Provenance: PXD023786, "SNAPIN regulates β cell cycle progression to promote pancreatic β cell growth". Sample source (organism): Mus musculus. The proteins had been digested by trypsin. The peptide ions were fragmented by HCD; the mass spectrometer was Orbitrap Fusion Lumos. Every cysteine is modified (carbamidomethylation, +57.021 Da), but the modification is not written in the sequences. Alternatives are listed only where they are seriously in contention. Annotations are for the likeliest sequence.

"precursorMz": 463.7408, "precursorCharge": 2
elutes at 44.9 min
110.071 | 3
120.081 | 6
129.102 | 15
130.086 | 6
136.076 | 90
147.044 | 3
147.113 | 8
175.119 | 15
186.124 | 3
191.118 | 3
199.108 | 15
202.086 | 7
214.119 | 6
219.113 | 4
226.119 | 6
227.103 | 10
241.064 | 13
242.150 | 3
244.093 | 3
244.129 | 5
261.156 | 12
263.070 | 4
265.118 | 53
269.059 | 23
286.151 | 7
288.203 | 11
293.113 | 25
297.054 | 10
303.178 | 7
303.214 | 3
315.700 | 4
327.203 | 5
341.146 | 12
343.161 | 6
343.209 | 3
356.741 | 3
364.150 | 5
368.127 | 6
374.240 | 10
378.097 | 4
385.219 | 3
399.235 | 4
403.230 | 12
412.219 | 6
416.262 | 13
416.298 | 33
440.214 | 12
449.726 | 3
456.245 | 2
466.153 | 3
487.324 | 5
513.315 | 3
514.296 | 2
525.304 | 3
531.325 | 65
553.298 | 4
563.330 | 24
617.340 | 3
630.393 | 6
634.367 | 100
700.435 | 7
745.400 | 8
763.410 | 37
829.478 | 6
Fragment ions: y5 at 634.367 | immonium Y at 136.076 | a2 at 265.118 | y6 at 763.410 | b2 at 293.113 | y4 at 563.330 | y1 at 175.119 | y3 at 416.262 | y6-H2O at 745.400 | y2-NH3 at 286.151 | y2 at 303.178 | immonium F at 120.081 | b3 at 364.150 | y3-NH3 at 399.235 | int. AF at 219.113 | int. AF-CO at 191.118 | y5-NH3 at 617.340 | int. LQ at 242.150
Possible peptides:
1. YEAFLQR (confidence 99%)
Modifications: none
Calculated mass: 925.4658 Da
Explained intensity: 51%
Bonds covered: 6 of 6
Residues the ladder does not order: none